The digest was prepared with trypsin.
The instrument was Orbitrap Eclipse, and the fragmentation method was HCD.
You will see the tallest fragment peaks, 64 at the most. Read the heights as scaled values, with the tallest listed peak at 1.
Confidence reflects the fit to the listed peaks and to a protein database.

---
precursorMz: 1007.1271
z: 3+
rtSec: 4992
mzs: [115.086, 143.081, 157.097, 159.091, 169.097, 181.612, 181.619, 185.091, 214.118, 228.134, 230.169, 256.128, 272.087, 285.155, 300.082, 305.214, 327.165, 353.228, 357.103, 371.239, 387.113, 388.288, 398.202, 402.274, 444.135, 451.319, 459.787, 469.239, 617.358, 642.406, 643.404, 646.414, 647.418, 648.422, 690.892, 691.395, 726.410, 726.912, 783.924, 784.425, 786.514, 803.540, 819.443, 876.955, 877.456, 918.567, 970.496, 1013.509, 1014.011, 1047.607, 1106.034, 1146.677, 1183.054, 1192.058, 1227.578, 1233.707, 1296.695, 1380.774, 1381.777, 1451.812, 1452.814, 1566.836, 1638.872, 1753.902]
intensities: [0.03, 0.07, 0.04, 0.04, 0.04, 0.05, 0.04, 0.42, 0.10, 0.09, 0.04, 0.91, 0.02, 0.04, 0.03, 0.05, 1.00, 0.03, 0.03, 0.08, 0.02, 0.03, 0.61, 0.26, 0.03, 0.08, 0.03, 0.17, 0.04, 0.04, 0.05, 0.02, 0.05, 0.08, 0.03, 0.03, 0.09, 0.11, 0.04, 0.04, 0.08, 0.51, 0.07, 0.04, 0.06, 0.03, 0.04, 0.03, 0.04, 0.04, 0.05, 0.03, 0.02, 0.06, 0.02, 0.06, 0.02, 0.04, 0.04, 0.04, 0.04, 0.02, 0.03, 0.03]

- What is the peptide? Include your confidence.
  (ac)-AAAAAAAGDS(ph)DSWDADAFSVEDPVRK(tmtpro) [90%]; alternatively (ac)-AAAAAAAGDSDS(ph)WDADAFSVEDPVRK(tmtpro) [5%]
The doubt is over which residue is modified.

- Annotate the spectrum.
  115.086 is int(AA-CO), 143.081 is int(AA), 157.097 is a2, 159.091 is immonium W, 185.091 is b2, 214.118 is int(AAA), 228.134 is a3, 256.128 is b3, 285.155 is int(AAAA), 305.214 is tag ion, 327.165 is b4, 353.228 is int(PVR), 398.202 is b5, 402.274 is y4 2+, 451.319 is y1, 459.787 is y5 2+, 469.239 is b6, 617.358 is y8 2+, 690.892 is y9 2+, 691.395 is y9 2+ M+1, 726.410 is y10 2+, 726.912 is y10 2+ M+1, 783.924 is y11 2+, 784.425 is y11 2+ M+1, 786.514 is y4-NH3, 803.540 is y4, 819.443 is y12 2+, 876.955 is y13 2+, 877.456 is y13 2+ M+1, 918.567 is y5, 1013.509 is y15 2+, 1014.011 is y15 2+ M+1, 1047.607 is y6, 1146.677 is y7, 1233.707 is y8, 1380.774 is y9, 1381.777 is y9 M+1, 1451.812 is y10, 1452.814 is y10 M+1, 1566.836 is y11

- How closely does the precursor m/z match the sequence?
  Compared with the calculated m/z (1007.1262), the error amounts to +0.9 ppm.

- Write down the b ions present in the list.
  b2, b3, b4, b5 and b6.

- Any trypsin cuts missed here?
  1 in total, after R25.

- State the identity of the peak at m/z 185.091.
  The peak at m/z 185.091 is b2: the first 2 residues (AA), charge 1+.